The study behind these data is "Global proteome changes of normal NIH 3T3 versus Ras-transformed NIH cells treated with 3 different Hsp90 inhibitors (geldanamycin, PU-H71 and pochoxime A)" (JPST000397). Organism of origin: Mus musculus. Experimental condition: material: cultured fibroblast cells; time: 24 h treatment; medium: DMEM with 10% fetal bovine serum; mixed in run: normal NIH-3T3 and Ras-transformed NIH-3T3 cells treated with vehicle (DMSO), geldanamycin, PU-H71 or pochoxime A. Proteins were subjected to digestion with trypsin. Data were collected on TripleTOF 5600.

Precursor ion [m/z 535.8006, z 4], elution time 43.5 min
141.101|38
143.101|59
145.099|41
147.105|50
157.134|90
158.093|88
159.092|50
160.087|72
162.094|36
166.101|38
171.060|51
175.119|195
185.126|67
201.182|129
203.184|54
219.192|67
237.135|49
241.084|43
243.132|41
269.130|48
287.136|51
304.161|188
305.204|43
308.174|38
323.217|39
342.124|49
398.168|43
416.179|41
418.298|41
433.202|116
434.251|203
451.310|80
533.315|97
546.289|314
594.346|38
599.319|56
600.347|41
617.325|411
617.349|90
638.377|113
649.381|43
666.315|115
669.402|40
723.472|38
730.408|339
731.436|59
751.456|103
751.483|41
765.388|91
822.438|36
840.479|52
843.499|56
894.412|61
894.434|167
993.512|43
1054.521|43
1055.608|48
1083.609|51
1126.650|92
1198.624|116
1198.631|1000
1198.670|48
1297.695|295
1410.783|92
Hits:
#1 (itraq8)-EVPRAPEDVILALEER (prob. 99%)
Theoretical neutral mass: 2139.1842 Da; Error: -5.1 ppm; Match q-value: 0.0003; Source protein: RNA N(6)-adenosine-methyltransferase METTL16 (Mettl16, Q9CQG2); Neutral mass: 2139.173 Da; Residues whose order the peaks leave open: P3-E7
Peak annotations:
* 175.119 = y1
* 304.161 = y2
* 433.202 = y3
* 546.289 = y4
* 617.325 = y5
* 730.408 = y6
* 843.499 = y7
* 434.251 = b1
* 533.315 = b2
* 1083.609 = b7
* 1198.631 = b8
* 1297.695 = b9
* 1410.783 = b10
* 158.093 = y1-17
* 287.136 = y2-17
* 416.179 = y3-17
* 599.319 = y5-18
* 840.479 = b5-17
* 1055.608 = a7
* 243.132 = internal LE
* 666.315 = internal PRAPED